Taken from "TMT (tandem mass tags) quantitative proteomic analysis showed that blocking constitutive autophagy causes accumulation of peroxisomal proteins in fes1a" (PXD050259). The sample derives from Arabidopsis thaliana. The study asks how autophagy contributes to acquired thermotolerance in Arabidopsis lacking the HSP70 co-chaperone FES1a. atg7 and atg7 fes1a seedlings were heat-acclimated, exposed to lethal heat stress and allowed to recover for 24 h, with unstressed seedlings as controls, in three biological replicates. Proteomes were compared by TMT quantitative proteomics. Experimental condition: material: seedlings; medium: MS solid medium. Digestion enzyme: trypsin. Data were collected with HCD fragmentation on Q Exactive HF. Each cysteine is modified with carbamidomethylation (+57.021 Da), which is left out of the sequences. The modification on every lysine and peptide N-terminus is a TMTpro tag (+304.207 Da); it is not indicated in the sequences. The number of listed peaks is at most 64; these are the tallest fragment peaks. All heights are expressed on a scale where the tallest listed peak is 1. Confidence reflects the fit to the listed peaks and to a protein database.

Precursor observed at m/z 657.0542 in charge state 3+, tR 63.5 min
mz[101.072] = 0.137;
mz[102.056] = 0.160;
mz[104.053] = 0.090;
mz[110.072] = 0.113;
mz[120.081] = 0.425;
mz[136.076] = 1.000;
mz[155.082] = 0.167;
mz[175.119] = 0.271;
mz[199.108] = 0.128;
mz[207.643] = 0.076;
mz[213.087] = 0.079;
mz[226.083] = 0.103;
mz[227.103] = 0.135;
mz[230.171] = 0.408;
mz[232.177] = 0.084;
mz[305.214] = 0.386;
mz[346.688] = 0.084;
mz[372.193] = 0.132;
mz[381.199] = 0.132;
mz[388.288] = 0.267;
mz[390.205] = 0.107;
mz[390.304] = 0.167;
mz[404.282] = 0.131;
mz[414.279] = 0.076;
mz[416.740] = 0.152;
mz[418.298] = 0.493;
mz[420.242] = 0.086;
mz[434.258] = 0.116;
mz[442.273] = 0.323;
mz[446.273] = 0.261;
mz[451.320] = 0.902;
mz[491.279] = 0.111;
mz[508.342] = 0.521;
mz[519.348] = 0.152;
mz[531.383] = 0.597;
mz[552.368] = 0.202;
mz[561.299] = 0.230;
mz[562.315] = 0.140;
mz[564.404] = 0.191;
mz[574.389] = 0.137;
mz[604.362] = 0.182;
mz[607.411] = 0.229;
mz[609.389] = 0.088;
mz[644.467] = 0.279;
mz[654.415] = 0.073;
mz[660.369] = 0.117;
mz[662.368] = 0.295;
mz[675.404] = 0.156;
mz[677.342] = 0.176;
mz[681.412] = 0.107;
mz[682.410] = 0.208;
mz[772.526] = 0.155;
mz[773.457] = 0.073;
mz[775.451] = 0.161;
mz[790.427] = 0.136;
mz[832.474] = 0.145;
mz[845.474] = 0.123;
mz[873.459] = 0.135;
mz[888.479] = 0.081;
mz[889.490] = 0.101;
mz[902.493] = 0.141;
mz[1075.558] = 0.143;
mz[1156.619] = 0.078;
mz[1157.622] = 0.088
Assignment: VEELGSSSVAVVGK [firm, 99%]
Modifications: only the fixed ones
Mass error: +1.0 ppm
Bond coverage: 7 of 13
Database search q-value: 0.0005
Neutral mass: 1968.141 Da
Assigned peaks: y1 (451.320), y2 (508.342), y3 (607.411), b1 (404.282), b3 (662.368), b4 (775.451), b5 (832.474), b8-H2O (1075.558), imm(E) (102.056), cleaved tag (305.214)